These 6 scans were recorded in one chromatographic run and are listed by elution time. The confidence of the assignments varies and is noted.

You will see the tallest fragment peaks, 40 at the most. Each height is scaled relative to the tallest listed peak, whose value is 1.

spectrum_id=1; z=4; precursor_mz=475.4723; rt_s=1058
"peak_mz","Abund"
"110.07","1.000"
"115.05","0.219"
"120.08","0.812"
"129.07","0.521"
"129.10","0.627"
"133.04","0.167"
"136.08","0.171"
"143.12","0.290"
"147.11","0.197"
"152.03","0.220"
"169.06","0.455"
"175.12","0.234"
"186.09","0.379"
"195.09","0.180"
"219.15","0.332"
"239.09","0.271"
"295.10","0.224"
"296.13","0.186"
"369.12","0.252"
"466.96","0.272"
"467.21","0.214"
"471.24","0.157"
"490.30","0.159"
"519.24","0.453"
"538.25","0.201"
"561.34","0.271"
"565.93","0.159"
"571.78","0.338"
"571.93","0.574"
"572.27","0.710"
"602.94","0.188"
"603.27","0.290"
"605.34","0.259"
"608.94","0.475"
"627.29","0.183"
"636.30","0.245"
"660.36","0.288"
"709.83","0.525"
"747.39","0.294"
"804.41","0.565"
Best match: GQTGHFEGSGHGSWGKRN
Estimated confidence: confident
Error: +1.7 ppm; Neutral mass: 1897.860 Da
Interpreted peaks: 660.36: y5+, 747.39: y6+ +S, 804.41: y7+ +G, 471.24: y8++ +H, 571.78: y11++ +GSG, 636.30: y12++ +E, 709.83: y13++ +F, 519.24: y14+++ +H, 538.25: y15+++ +G, 571.93: y16+++ +T, 186.09: b2+ +GQ, 115.05: y1-H2O+, 627.29: y12-H2O++, 169.06: b2-NH3+, 195.09: internal GH, 296.13: internal TGH, 110.07: H immonium, 120.08: F immonium, 572.27: y16+++ iso1

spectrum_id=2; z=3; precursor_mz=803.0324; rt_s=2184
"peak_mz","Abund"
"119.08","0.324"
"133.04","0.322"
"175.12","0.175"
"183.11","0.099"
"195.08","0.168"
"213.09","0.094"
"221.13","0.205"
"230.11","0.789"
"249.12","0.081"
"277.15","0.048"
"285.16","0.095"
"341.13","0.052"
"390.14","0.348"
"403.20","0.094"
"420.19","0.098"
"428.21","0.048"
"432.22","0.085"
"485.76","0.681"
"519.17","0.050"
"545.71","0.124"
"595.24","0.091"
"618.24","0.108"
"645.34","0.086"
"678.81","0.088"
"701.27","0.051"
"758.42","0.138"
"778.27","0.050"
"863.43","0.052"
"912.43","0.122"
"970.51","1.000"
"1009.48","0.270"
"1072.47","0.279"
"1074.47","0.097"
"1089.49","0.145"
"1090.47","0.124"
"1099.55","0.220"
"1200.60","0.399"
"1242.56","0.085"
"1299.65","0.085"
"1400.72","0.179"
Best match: TQC(cam)PTC(cam)C(cam)VTVTEPDLKN(deam)NRI
Estimated confidence: unlikely
Other contenders: TQC(cam)PTC(cam)C(cam)VTVTEPDLKNN(deam)RI - unlikely
The doubt is over which residue is modified.
Neutral mass: 2406.075 Da
Interpreted peaks for the leading candidate: 970.51: y8+, 485.76: y8++, 1099.55: y9+ +E, 1200.60: y10+ +T, 1400.72: y12+ +TV, 1009.48: y17++, 1089.49: y18++ +C(cam), 230.11: b2+ +TQ, 390.14: b3+ +C(cam), 213.09: b2-NH3+

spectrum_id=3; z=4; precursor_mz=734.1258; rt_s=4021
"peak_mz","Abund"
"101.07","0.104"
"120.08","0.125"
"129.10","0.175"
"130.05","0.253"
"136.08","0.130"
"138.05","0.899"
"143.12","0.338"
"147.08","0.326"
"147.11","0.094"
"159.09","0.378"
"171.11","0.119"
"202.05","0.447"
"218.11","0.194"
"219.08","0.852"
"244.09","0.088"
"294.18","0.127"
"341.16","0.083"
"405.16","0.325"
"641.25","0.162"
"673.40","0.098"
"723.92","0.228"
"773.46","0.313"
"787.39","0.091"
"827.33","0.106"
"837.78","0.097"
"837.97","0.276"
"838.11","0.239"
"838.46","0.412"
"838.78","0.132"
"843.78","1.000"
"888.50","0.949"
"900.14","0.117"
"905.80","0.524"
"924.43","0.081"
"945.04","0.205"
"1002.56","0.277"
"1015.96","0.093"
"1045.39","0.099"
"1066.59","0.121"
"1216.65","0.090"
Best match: AM(ox)WPDGQQDITEVTKRPLTAGTLFKN
Estimated confidence: probable
Error: -0.4 ppm; Neutral mass: 2932.474 Da
Interpreted peaks: 673.40: y12++, 723.92: y13++ +T, 773.46: y14++ +V, 837.97: y15++ +E, 888.50: y16++ +T, 945.04: y17++ +I, 1002.56: y18++ +D, 1066.59: y19++ +Q, 1216.65: y22++ +DGQ, 843.78: y23+++ +P, 905.80: y24+++ +W, 219.08: b2+ +AM(ox), 405.16: b3+ +W, 1045.39: b9+, 341.16: b3-CH4SO+, 244.09: internal QD, 641.25: internal PDGQQD, 101.07: Q immonium, 120.08: F immonium, 159.09: W immonium

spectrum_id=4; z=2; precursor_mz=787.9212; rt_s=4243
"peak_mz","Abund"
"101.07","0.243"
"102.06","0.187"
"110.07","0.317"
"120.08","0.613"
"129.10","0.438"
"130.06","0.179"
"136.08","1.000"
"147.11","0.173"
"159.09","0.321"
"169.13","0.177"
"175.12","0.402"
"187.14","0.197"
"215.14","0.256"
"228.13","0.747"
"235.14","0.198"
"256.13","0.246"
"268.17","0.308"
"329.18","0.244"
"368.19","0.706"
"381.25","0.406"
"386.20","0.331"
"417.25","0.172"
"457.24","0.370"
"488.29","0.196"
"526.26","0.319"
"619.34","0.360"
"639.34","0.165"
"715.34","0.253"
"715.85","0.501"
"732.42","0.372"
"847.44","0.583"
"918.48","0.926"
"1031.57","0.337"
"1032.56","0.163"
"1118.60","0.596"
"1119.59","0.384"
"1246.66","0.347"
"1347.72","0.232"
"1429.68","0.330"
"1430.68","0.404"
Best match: (carb)-AITGASLADIMAKRN
Estimated confidence: confident
Error: +2.0 ppm; Neutral mass: 1573.828 Da
Interpreted peaks: 417.25: y3+ +KRN, 488.29: y4+ +A, 619.34: y5+ +M, 732.42: y6+ +I, 847.44: y7+ +D, 918.48: y8+ +A, 1031.57: y9+ +L, 1118.60: y10+ +S, 1246.66: y12+ +GA, 1347.72: y13+ +T, 228.13: b2+ +(carb)-AI, 329.18: b3+ +T, 386.20: b4+ +G, 457.24: b5+ +A, 368.19: b4-H2O+, 526.26: b6-H2O+, 639.34: b7-H2O+, 187.14: internal IT-CO, 215.14: internal IT

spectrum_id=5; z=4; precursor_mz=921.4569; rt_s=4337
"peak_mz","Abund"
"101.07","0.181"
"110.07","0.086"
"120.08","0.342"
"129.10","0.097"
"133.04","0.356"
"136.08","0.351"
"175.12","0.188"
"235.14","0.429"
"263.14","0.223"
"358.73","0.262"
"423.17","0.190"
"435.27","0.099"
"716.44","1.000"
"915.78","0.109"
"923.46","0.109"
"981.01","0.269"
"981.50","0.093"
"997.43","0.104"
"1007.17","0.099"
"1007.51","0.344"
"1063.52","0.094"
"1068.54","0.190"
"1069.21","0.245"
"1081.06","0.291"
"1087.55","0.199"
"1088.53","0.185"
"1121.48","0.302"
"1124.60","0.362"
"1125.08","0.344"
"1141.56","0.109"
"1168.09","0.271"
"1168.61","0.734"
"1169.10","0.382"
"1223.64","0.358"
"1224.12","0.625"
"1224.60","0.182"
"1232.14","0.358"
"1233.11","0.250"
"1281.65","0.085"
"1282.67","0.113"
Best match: VYC(cam)GPSPSC(cam)LVQSSSLSN(deam)AHIDYTTKPAIIFRI
Estimated confidence: probable
Error: -5.0 ppm; Neutral mass: 3681.798 Da
Interpreted peaks: 435.27: y3+ +FRI, 1124.60: y20++, 1232.14: y22++ +QS, 1007.17: y27+++, 1068.54: y29+++ +PS, 1087.55: y30+++ +G, 263.14: b2+ +VY, 423.17: b3+ +C(cam), 1121.48: b10+, 1223.64: y22-NH3++, 235.14: a2+, 101.07: Q immonium, 110.07: H immonium, 120.08: F immonium, 133.04: C(cam) immonium, 136.08: Y immonium, 1007.51: y27+++ iso1

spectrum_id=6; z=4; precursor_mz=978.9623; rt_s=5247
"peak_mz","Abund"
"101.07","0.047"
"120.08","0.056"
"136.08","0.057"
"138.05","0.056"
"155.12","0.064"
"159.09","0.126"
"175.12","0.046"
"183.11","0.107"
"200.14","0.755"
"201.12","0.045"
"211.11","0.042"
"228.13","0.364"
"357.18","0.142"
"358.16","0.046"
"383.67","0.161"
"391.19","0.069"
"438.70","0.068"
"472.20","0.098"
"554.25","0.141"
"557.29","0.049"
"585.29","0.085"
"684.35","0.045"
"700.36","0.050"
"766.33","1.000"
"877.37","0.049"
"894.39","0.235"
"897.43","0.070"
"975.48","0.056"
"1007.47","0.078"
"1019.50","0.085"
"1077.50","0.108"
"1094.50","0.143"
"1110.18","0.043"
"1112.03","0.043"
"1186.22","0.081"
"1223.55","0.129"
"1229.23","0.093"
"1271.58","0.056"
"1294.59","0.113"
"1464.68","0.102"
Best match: NLEDLVTEYHGNFSAWSGVSKGLAESLQ(deam)PDYSERL
Estimated confidence: possible
Other contenders: NLEDLVTEYHGNFSAWSGVSKGLAESLQPDYSERL isolated at M+1 - unlikely; NLEDLVTEYHGN(deam)FSAWSGVSKGLAESLQPDYSERL - unlikely
Neutral mass: 3911.820 Da
Interpreted peaks for the leading candidate: 897.43: y16++, 975.48: y18++ +GV, 1112.03: y20++ +WS, 1110.18: y30+++, 1186.22: y32+++ +DL, 1229.23: y33+++ +E, 228.13: b2+ +NL, 357.18: b3+ +E, 472.20: b4+ +D, 585.29: b5+ +L, 684.35: b6+ +V, 1077.50: b9+ +TEY, 1271.58: b11+ +HG, 211.11: b2-NH3+, 200.14: a2+, 183.11: internal VT-H2O, 201.12: internal VT, 120.08: F immonium, 136.08: Y immonium, 159.09: W immonium

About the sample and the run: The biological material was derived from Homo sapiens. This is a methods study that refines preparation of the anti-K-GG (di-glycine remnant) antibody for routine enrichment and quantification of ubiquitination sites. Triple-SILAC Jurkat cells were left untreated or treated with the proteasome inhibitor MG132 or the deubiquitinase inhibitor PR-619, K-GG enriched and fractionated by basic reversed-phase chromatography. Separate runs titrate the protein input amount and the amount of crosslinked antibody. Tryptic digests of Jurkat lysates; K-GG peptide immunoprecipitation with crosslinked antibody; offline basic reversed-phase fractionation (8 fractions) for SILAC samples; LC-MS/MS on Q Exactive. Sample conditions: extract: K-GG peptide immunoprecipitation; dose: 10 mg protein input. The experiment used HCD for fragmentation.